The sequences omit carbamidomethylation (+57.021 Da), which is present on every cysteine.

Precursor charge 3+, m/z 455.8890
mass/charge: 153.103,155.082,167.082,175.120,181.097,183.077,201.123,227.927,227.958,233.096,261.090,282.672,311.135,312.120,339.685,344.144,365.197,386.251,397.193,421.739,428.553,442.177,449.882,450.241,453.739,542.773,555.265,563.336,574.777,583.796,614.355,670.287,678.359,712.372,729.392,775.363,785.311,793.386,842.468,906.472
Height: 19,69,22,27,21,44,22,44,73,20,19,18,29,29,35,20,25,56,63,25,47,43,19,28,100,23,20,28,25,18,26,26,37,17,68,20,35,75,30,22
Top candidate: QAEMLDDLM(+15.99)KR
Confidence in the match: 0.99
Mods: oxidation on M9
Molecular formula: C55H96N16O20S2
Theoretical neutral mass: 1364.6428 Da
Mass error: +1.7 ppm
Explained intensity: 70%
Bonds covered: 6 of 10
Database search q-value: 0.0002
Organism: Heterocephalus glaber
Residues the ladder does not order: Q1-M4, M9-K10
Matched peaks:
175.12: y1+
183.08: b2-NH3+
233.10: internal-EM-CO
261.09: internal-EM
311.14: b3-H2O+
312.12: b3-NH3+
339.69: y5++
344.14: internal-LDD
365.20: y6-CH4SO++
386.25: y3-CH4SO+
397.19: y6++
421.74: y7-CH4SO++
442.18: b4-H2O+
449.88: precursor-H2O+++
450.24: y3+
453.74: y7++
555.27: b5-H2O+
563.34: y4+
574.78: y9-H2O++
670.29: b6-H2O+
678.36: y5+
729.39: y6-CH4SO+
775.36: y6-H2O+
785.31: b7-H2O+
793.39: y6+
842.47: y7-CH4SO+
906.47: y7+

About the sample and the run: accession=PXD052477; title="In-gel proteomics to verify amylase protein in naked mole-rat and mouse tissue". Organisms in this study: Mus musculus and Heterocephalus glaber. The peptides result from digestion with trypsin. Spectra from Orbitrap Exploris 480, fragmentation method HCD.